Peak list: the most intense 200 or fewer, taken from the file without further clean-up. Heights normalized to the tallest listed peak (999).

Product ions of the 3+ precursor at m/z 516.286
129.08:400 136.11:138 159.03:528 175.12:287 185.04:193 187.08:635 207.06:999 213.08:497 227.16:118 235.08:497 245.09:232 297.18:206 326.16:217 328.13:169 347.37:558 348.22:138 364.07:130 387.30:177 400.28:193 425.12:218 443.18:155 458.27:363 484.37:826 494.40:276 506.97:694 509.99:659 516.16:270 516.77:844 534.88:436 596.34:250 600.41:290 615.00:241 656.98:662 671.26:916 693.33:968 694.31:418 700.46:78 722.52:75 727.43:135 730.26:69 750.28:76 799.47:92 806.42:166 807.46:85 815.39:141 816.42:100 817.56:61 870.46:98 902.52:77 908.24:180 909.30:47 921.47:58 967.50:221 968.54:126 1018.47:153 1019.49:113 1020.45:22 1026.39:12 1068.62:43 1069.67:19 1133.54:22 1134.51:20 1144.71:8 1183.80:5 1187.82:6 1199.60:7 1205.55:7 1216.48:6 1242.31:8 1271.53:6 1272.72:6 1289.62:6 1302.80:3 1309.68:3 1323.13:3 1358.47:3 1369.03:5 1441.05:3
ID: SFLMTPAKPAVTQR (confidence 0.99)
Elemental formula: C69H115N19O19S
Theoretical neutral mass: 1545.8337 Da
Share of listed intensity explained: 34%
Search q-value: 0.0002
Order not shown by the fragments: S1-F2, P9-Q13
Fragment annotation: y1 at 175.12, y6 at 671.26, y7 at 799.47, y7++ at 400.28, y8 at 870.46, y9 at 967.50, y9++ at 484.37, y10 at 1068.62, y10++ at 534.88, y11 at 1199.60, y11++ at 600.41, y12++ at 656.98, b2 at 235.08, y3-NH3 at 387.30, a2 at 207.06, y9 isotope at 968.54, y10 isotope at 1069.67

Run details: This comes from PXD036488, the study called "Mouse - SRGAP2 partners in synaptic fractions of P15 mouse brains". Taxonomy: Mus musculus. The study identifies proteins that form complexes with SRGAP2 in developing synapses. Experimental condition: strain: Swiss; material: brain synaptic membrane fraction; time: postnatal day 15; extract: co-immunoprecipitation, on-bead tryptic digest. The digesting enzyme was trypsin. Acquired on Orbitrap Fusion with HCD. Fragment masses are of low resolution, good to about 0.5 m/z.